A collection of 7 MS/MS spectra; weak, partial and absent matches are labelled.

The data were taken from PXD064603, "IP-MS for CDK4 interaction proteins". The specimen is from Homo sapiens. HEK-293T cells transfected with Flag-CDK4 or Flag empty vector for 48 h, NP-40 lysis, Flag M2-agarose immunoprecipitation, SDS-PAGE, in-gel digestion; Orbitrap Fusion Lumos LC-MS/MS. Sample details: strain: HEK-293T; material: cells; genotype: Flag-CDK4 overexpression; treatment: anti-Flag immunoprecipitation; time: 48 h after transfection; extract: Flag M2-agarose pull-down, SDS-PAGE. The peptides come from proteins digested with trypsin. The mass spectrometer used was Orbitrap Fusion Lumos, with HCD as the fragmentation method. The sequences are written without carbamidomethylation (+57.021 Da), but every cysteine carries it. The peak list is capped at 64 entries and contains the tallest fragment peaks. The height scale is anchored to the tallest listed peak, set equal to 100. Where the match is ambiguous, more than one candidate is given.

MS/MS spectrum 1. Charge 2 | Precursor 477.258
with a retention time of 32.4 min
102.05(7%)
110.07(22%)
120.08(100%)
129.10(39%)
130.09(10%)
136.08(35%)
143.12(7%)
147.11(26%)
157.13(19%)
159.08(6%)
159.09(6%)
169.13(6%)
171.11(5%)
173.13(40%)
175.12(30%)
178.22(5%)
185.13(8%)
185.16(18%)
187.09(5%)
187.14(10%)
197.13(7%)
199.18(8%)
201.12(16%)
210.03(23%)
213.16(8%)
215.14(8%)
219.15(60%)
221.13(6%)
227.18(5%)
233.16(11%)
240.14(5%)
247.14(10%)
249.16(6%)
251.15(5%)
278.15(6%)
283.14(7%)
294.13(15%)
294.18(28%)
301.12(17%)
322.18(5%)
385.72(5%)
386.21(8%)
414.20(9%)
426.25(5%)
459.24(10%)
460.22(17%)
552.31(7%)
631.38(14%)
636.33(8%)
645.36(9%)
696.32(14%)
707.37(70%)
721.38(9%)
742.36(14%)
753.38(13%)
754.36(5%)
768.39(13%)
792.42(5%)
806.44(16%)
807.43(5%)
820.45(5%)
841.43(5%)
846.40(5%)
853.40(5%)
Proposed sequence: not identified

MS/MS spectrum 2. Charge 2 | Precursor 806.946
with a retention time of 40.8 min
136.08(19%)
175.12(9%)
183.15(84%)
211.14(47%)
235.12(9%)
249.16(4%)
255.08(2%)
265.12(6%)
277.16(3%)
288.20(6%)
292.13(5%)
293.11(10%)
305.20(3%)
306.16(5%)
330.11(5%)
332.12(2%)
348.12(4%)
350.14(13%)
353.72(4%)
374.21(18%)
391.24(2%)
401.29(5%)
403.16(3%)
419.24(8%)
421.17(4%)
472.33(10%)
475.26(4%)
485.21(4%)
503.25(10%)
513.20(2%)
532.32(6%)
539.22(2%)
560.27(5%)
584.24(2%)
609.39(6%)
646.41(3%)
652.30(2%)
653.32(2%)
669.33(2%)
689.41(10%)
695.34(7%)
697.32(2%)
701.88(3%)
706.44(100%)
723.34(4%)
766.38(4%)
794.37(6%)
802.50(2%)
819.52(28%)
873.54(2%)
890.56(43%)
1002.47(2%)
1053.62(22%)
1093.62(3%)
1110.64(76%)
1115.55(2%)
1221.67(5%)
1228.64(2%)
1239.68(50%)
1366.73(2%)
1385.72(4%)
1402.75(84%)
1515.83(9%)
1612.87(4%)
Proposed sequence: unidentified

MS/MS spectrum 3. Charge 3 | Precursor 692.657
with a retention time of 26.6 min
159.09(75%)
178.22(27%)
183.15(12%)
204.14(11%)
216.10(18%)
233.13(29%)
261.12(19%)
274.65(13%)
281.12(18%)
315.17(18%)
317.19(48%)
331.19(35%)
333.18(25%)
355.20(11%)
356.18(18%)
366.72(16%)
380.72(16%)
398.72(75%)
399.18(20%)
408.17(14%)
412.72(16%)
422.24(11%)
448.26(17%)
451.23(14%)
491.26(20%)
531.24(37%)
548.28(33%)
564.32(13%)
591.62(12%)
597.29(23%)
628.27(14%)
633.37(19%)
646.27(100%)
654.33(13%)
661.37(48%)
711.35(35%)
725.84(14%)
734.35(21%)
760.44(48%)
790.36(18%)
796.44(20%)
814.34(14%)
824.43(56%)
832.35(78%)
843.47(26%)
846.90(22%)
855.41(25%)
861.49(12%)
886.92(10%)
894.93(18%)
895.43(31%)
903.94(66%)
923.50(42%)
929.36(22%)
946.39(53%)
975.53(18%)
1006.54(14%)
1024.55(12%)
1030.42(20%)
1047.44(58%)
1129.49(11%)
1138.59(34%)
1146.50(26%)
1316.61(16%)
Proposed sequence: DGGGEVSSQGPEDSLLGTQSR - likely
Annotated peaks:
- y5^2+, 274.65
- y6^2+, 331.19
- y8-H2O^2+, 422.24
- y4, 491.26
- y5, 548.28
- y6, 661.37
- y8-H2O, 843.47
- y8, 861.49
- y17-NH3^2+, 886.92
- y17^2+, 895.43

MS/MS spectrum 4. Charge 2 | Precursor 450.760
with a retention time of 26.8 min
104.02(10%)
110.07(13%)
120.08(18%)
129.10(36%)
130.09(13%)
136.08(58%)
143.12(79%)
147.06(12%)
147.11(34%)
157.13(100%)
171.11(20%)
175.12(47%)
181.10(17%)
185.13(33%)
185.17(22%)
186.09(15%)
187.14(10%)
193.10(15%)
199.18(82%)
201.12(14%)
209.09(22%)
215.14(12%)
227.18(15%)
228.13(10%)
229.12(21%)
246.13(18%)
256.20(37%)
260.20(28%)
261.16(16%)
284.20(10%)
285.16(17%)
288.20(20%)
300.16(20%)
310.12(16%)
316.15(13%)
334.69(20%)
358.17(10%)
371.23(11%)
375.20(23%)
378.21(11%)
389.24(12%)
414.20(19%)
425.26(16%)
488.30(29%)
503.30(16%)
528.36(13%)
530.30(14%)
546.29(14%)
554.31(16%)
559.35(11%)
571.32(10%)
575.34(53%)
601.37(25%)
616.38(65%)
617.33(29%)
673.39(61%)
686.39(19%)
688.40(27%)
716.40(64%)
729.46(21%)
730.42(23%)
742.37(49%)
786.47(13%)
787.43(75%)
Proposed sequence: IGLAEEIR - very likely
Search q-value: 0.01 | Residues whose order the peaks leave open: none
Annotated peaks:
- a2, 143.12
- b2, 171.11
- y1, 175.12
- a3, 256.20
- b3, 284.20
- y2, 288.20
- y4, 546.29
- y5, 617.33
- y6, 730.42
- y7, 787.43
Apparently also in the isolation window: ALDLLNNK [z=2] - y1 147.11, b2 185.13, y2 261.16, b3 300.16, y3 375.20, y5 601.37, y6 716.40

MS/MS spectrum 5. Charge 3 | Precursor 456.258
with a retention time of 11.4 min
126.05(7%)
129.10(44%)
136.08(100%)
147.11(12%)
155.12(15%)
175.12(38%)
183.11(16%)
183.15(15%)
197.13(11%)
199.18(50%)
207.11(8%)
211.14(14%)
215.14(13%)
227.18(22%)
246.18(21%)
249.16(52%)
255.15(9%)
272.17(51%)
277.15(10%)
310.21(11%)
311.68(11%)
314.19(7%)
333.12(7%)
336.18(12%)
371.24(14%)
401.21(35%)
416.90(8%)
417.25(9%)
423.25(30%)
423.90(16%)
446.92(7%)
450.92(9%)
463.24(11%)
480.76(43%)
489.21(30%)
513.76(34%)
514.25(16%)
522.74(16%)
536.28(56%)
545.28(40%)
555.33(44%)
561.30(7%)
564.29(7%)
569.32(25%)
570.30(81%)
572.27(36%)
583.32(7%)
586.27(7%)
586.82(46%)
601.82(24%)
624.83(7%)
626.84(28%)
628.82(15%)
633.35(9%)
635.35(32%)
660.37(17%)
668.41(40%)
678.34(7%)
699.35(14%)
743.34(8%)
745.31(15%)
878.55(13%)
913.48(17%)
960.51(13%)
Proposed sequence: unassigned

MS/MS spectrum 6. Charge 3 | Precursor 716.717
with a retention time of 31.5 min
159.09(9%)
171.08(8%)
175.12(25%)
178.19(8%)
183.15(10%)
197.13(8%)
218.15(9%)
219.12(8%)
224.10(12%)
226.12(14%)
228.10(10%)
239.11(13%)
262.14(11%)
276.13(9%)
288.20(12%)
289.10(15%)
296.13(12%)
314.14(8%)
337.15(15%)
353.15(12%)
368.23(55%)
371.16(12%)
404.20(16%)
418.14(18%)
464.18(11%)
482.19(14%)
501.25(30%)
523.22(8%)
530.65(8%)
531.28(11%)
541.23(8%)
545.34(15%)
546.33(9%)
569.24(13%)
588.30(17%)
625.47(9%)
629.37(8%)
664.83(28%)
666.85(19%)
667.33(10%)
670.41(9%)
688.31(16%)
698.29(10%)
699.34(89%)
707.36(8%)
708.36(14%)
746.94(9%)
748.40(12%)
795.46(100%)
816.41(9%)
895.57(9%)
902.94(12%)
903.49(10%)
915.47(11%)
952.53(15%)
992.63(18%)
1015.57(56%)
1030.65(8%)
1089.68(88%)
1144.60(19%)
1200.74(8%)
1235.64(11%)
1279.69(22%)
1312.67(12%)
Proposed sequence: not identified

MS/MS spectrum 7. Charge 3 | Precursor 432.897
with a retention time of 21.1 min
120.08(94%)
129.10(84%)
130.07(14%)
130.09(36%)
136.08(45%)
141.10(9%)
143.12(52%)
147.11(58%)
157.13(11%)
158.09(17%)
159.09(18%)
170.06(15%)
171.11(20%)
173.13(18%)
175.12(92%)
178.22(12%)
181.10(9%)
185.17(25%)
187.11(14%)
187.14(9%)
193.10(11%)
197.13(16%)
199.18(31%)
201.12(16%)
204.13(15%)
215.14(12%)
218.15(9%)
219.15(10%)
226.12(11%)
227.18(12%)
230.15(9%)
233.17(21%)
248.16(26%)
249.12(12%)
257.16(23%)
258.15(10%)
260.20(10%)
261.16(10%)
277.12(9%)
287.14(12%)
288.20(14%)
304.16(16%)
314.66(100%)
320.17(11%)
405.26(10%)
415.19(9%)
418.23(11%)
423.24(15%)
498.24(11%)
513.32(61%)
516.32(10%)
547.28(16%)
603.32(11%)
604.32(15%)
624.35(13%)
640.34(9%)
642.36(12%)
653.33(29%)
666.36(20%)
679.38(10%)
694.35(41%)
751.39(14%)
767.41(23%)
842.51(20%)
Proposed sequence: none found